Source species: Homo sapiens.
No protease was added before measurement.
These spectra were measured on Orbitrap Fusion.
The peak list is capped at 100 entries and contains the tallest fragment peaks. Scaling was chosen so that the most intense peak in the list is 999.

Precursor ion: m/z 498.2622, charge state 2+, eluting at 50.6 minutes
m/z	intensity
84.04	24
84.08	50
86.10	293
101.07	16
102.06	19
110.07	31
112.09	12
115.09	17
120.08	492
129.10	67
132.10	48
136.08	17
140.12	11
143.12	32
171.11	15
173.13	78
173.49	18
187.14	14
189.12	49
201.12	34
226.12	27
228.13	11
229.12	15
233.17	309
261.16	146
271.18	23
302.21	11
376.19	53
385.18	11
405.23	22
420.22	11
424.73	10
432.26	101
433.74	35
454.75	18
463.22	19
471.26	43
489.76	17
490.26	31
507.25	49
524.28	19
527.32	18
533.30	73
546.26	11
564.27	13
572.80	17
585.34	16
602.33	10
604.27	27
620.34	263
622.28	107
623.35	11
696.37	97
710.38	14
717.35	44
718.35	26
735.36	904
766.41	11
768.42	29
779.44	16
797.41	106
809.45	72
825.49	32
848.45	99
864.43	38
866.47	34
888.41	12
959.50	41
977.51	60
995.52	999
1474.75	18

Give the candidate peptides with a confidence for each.
- FLDSTGSRL - almost certain, 99%

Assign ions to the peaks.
{"132.10": "y1", "432.26": "y4", "533.30": "y5", "620.34": "y6", "735.36": "y7", "848.45": "y8", "424.73": "y8^2", "261.16": "b2", "376.19": "b3", "463.22": "b4", "564.27": "b5", "271.18": "y2-17", "602.33": "y6-18", "717.35": "y7-18", "546.26": "b5-18", "233.17": "a2", "995.52": "prec", "201.12": "LD-28 internal", "229.12": "LD internal", "86.10": "imm L/I", "112.09": "imm R-17", "120.08": "imm F"}

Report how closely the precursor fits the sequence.
The expected m/z is 498.2615, making the error +1.5 ppm.

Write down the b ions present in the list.
b2, b3, b4 and b5.